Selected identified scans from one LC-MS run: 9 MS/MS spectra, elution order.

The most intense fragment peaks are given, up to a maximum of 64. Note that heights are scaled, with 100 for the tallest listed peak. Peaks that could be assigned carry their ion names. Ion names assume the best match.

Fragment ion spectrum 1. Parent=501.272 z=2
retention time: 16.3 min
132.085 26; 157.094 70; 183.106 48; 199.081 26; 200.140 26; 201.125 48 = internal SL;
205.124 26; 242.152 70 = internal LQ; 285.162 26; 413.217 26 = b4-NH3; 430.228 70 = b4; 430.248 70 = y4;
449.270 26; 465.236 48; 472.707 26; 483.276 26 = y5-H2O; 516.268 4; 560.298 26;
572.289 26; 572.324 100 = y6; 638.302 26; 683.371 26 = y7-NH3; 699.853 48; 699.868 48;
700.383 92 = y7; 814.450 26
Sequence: TSLQAAPASR
Estimated confidence: very likely, 90%
Close rivals: none
Chemical formula: C41H72N14O15
Cleavages seen: 3 of 9
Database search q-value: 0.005
Measured neutral mass: 1000.529 Da
Order not shown by the fragments: T1-L3, P7-R10

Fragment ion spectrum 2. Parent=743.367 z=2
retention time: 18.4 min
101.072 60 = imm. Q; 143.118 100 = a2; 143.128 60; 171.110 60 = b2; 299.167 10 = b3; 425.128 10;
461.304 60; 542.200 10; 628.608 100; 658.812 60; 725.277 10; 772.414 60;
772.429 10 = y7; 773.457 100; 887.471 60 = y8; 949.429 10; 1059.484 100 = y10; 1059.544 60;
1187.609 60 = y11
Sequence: GLQQGDDGSPDRLK
Estimated confidence: very likely, 90%
Close rivals: none
Chemical formula: C60H100N20O24
Cleavages seen: 5 of 13
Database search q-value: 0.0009
Measured neutral mass: 1484.719 Da
Order not shown by the fragments: G1-L2, G5-D6, G8-K14

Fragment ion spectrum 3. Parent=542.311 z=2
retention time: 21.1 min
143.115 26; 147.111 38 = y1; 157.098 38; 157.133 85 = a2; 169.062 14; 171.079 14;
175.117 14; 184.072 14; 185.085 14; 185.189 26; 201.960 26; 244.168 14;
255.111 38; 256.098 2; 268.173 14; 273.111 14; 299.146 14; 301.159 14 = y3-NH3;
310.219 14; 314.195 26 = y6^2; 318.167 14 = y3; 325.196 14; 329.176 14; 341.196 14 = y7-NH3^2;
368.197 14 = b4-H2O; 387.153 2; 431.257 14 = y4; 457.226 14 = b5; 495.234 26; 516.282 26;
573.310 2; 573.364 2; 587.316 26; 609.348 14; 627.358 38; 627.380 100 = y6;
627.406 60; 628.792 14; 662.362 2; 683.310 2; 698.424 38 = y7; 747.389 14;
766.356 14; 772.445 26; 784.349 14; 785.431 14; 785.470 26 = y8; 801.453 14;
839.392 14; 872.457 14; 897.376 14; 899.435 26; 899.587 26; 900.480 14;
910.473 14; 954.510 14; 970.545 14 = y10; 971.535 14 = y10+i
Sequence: LANSAPVINGK
Estimated confidence: near certain, 99%
Close rivals: none
Chemical formula: C47H82N14O15
Cleavages seen: 7 of 10
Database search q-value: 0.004
Measured neutral mass: 1082.607 Da
Order not shown by the fragments: A2-N3, P6-V7, N9-G10

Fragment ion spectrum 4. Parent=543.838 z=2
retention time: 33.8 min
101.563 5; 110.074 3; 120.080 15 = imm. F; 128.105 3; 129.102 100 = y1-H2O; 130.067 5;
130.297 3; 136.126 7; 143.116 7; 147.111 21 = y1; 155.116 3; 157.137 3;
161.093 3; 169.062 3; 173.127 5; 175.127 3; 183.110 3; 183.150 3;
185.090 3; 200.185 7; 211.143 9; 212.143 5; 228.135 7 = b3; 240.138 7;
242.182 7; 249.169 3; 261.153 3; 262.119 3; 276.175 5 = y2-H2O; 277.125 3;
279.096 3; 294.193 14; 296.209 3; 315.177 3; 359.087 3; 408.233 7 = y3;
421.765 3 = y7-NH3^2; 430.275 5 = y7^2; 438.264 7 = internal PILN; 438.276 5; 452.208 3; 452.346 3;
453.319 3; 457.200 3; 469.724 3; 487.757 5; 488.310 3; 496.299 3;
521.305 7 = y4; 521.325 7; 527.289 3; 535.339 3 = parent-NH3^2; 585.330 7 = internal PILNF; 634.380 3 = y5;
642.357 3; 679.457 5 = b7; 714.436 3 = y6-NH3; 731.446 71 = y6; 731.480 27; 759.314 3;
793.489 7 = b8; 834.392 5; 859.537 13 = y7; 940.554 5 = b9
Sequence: GGIKPILNFK
Estimated confidence: near certain, 99%
Close rivals: none
Chemical formula: C52H87N13O12
Cleavages seen: 7 of 9
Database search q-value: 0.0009
Measured neutral mass: 1085.661 Da
Order not shown by the fragments: G1-I3

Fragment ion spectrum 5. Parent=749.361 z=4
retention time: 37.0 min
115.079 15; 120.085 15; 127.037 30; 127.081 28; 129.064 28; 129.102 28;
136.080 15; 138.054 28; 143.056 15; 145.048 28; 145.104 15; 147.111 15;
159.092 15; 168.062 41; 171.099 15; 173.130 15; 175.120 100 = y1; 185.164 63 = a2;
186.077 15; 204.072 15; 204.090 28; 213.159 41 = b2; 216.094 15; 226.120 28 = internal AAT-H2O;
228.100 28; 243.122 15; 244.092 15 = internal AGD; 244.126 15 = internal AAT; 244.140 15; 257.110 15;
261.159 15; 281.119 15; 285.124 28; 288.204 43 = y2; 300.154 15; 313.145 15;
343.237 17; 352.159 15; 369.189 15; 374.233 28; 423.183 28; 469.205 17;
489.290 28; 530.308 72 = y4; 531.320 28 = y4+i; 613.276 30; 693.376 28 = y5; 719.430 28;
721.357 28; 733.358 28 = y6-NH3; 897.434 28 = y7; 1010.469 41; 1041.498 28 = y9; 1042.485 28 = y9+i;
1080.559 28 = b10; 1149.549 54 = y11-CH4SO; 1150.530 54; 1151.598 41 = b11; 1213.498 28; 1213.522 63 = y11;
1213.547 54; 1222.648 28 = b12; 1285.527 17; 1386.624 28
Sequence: LVNANNHGLFAATSGAATAGDGSM(+15.99)GYNQIR
Estimated confidence: very likely, 90%
Close rivals: none
Chemical formula: C125H196N40O44S
Cleavages seen: 11 of 29
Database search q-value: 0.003
Measured neutral mass: 2993.415 Da
Order not shown by the fragments: L1-V2, N3-F10, T13-A19, G20-D21, G22-S23, M24-G25, N27-Q28

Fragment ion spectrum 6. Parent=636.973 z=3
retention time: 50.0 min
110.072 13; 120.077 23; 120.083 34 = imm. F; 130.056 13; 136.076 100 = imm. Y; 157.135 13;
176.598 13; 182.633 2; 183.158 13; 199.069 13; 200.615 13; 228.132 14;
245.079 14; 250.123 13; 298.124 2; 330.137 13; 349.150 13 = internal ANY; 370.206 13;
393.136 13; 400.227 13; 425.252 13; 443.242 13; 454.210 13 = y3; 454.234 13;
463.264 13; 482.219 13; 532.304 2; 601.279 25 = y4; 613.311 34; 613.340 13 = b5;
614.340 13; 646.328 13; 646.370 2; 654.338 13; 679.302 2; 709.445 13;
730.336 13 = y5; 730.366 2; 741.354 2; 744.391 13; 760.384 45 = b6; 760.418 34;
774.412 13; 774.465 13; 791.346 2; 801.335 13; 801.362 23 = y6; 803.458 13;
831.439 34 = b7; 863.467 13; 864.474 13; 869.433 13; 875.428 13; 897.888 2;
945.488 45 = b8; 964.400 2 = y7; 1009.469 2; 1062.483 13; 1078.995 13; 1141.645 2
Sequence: RIVEDFANYAEFC(+57.02)FK
Estimated confidence: near certain, 99%
Close rivals: none
Chemical formula: C88H125N21O25S
Cleavages seen: 8 of 14
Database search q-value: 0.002
Measured neutral mass: 1907.897 Da
Order not shown by the fragments: R1-D5, C13-K15

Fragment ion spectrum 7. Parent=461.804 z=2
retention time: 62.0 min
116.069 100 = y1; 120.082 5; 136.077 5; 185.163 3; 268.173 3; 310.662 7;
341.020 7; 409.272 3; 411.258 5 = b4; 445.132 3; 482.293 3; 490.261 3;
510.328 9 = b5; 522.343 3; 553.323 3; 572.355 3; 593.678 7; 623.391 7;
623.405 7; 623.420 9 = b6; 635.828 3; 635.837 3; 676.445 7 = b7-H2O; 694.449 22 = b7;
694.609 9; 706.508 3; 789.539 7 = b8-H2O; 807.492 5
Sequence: TPIVVLALP
Estimated confidence: near certain, 99%
Close rivals: none
Chemical formula: C45H79N9O11
Cleavages seen: 5 of 8
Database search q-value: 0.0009
Measured neutral mass: 921.593 Da
Order not shown by the fragments: T1-V4

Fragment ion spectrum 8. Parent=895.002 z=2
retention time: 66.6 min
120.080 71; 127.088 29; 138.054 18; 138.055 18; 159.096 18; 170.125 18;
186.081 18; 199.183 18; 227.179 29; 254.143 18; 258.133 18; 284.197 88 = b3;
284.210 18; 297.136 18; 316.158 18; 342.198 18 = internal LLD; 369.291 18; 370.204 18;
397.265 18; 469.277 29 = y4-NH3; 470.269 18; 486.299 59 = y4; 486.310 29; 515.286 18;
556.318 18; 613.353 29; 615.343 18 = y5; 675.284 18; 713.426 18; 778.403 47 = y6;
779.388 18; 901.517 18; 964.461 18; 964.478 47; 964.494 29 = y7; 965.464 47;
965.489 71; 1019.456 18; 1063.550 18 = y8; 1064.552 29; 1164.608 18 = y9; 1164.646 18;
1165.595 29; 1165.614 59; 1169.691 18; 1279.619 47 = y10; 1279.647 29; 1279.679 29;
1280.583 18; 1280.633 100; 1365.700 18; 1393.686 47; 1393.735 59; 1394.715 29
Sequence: IGILLDTVWYEPLTR
Estimated confidence: near certain, 99%
Close rivals: none
Chemical formula: C85H133N19O23
Cleavages seen: 8 of 14
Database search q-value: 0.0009
Measured neutral mass: 1787.989 Da
Order not shown by the fragments: I1-I3, P12-R15

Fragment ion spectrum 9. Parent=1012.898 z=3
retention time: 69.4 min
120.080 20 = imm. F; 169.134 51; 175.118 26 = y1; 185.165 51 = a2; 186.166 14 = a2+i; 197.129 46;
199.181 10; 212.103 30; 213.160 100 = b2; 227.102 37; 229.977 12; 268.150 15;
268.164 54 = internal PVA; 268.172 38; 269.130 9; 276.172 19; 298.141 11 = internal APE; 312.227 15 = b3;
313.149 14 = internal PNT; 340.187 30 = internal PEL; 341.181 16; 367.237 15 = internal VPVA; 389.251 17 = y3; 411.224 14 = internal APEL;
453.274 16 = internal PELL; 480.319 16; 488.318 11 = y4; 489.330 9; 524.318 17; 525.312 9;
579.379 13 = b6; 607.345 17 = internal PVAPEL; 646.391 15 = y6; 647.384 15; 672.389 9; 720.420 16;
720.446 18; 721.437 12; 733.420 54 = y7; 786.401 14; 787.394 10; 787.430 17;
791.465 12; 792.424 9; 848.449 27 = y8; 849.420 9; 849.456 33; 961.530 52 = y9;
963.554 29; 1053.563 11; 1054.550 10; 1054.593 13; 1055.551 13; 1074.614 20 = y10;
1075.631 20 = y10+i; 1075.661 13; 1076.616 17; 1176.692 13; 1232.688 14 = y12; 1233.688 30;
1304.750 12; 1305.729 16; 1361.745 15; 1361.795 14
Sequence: VLVPVAPELLAFDPNTGAGTIIDSGTVITR
Estimated confidence: very likely, 90%
Close rivals: none
Chemical formula: C137H226N34O43
Cleavages seen: 12 of 29
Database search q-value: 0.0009
Measured neutral mass: 3035.672 Da
Order not shown by the fragments: V1-L2, P4-A6, P7-A18, G19-T20, G25-T26, I28-T29

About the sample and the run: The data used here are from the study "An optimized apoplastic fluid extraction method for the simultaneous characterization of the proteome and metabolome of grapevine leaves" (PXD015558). Sample species: Vitis vinifera. Sample details: material: leaf apoplastic fluid; extract: apoplastic proteins, methanol/ammonium acetate precipitated, in-gel trypsin digest. The digest was prepared with trypsin. Mass spectrometer used: TripleTOF 6600.